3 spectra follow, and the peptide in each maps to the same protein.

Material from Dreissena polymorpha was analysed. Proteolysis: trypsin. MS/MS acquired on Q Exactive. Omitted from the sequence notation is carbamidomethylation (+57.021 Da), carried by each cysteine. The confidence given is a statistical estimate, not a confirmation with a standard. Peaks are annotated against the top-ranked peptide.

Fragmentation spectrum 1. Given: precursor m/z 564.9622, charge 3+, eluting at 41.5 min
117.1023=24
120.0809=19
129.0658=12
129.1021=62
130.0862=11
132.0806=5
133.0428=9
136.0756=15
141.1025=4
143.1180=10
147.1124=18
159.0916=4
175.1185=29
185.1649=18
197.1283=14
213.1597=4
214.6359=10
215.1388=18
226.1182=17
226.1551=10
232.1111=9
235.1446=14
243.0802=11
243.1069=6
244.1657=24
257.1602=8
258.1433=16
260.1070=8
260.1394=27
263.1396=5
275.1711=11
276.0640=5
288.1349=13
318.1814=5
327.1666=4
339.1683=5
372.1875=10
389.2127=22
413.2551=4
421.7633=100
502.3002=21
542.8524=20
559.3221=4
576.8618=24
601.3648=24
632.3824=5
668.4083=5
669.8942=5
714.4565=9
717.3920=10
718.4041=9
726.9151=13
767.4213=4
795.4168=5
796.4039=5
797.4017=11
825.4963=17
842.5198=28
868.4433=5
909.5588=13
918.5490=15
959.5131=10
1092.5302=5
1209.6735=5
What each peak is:
m/z 120.0809: Imm-F
m/z 129.1021: y(1)-H2O
m/z 130.0862: y(1)-NH3
m/z 133.0428: Imm-C(cam)
m/z 147.1124: y(1)
m/z 232.1111: a(2)
m/z 257.1602: y(2)-H2O
m/z 258.1433: y(2)-NH3
m/z 260.1070: b(2)
m/z 275.1711: y(2)
m/z 318.1814: int. GFI
m/z 372.1875: y(3)-NH3
m/z 389.2127: y(3)
m/z 502.3002: y(4)
m/z 601.3648: y(5)
m/z 714.4565: y(6)
m/z 717.3920: y(13)^2+
m/z 797.4017: y(14)^2+
m/z 918.5490: y(8)
m/z 1092.5302: b(10)
Call: VCDGTNKGFIVINQK
Certainty: 0.99

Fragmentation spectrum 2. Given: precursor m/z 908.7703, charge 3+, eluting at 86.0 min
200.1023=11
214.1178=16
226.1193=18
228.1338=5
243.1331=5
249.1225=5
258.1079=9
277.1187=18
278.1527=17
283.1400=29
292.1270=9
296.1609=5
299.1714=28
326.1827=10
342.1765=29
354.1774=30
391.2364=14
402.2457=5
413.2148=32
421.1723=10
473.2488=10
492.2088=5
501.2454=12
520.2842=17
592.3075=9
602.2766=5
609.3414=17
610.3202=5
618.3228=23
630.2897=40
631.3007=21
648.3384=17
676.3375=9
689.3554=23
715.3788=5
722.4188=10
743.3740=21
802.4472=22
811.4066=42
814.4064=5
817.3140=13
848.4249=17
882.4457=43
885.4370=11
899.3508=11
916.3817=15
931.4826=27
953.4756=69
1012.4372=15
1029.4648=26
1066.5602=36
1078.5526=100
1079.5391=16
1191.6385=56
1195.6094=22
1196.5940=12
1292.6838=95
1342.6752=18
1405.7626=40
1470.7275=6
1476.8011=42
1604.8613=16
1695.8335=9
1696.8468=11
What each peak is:
m/z 200.1023: int. AGA
m/z 226.1193: int. PGA
m/z 278.1527: y(2)
m/z 283.1400: int. PGAG
m/z 299.1714: b(3)
m/z 354.1774: int. PGAGA
m/z 391.2364: y(3)
m/z 421.1723: int. YQE
m/z 492.2088: int. AYQE
m/z 501.2454: int. PGAGAF
m/z 520.2842: y(4)
m/z 648.3384: y(5)
m/z 811.4066: y(6)
m/z 817.3140: b(7)
m/z 848.4249: y(16)^2+
m/z 882.4457: y(7)
m/z 899.3508: b(8)-NH3
m/z 916.3817: b(8)
m/z 953.4756: y(8)
m/z 1012.4372: b(9)-NH3
m/z 1029.4648: b(9)
m/z 1066.5602: y(9)
m/z 1195.6094: y(10)
m/z 1342.6752: y(11)
m/z 1470.7275: y(13)
m/z 1695.8335: y(16)
m/z 1696.8468: y(16) isotope
Call: NAIEDNCVLPGAGAFEIAAYQELMK
Certainty: 0.99

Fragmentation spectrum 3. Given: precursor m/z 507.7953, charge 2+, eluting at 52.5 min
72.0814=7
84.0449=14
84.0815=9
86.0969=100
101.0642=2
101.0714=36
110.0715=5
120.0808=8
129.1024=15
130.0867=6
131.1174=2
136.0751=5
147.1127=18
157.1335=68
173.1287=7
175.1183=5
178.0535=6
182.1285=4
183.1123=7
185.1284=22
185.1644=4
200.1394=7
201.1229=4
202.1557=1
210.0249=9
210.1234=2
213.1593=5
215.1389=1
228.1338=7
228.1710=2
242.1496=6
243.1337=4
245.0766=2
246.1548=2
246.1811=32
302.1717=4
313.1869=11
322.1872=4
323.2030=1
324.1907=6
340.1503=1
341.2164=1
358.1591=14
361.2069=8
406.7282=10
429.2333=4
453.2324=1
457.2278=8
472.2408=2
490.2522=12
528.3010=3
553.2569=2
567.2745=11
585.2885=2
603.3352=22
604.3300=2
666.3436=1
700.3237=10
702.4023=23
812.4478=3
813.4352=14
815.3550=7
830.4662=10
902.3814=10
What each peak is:
m/z 72.0814: Imm-V
m/z 84.0449: Imm-E-H2O
m/z 84.0815: Imm-K-NH3
m/z 86.0969: Imm-L/I
m/z 101.0714: Imm-Q
m/z 129.1024: y(1)-H2O
m/z 130.0867: y(1)-NH3
m/z 147.1127: y(1)
m/z 157.1335: a(2)
m/z 185.1284: b(2)
m/z 185.1644: int. VL-CO
m/z 200.1394: int. QV-CO
m/z 213.1593: int. VL
m/z 215.1389: int. LE-CO
m/z 228.1338: int. QV
m/z 228.1710: y(2)-H2O
m/z 242.1496: int. LQ
m/z 243.1337: int. LE
m/z 245.0766: int. ED
m/z 246.1811: y(2)
m/z 302.1717: y(5)^2+
m/z 313.1869: b(3)
m/z 340.1503: int. LED-H2O
m/z 341.2164: int. LQV
m/z 358.1591: int. LED
m/z 361.2069: y(3)
m/z 406.7282: y(7)-H2O^2+
m/z 457.2278: int. VLED
m/z 472.2408: y(4)-H2O
m/z 490.2522: y(4)
m/z 603.3352: y(5)
m/z 702.4023: y(6)
m/z 812.4478: y(7)-H2O
m/z 813.4352: y(7)-NH3
m/z 830.4662: y(7)
Call: ALQVLEDVK
Certainty: 0.99
Likely interfering peptide: ISDFCFAR (2+, m/z 508.24): y(1) 175.1183, b(2) 201.1229, y(2) 246.1548, y(4) 553.2569, y(5) 700.3237, y(6) 815.3550, y(7) 902.3814

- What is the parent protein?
  T-complex protein 1 subunit zeta (DPMN_011215, A0A9D4N4L4).

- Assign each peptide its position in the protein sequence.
  ALQVLEDVK (130-138), VCDGTNKGFIVINQK (281-295), NAIEDNCVLPGAGAFEIAAYQELMK (400-424).

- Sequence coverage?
  Together they cover 49 out of 533 residues (9%).